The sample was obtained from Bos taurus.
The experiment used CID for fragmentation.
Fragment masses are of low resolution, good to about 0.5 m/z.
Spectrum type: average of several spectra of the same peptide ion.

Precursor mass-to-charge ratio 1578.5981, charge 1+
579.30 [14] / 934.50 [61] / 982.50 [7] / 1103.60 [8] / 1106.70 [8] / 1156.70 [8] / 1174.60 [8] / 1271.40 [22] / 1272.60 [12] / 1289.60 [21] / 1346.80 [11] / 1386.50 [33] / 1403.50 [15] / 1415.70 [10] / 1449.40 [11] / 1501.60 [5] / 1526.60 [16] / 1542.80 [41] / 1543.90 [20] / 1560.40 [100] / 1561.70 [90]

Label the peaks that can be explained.
ion	m/z
y5	579.30
y8	934.50
b9-H2O	982.50
b10	1103.60
y10	1106.70
b11-H2O	1156.70
b11	1174.60
b12-H2O	1271.40
b12-H2O isotope	1272.60
b12	1289.60
y12	1346.80
b13-H2O	1386.50
precursor-NH3	1561.70

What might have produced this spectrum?
* ECCHGDLLECADDR | 99%

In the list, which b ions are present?
b10, b11 and b12.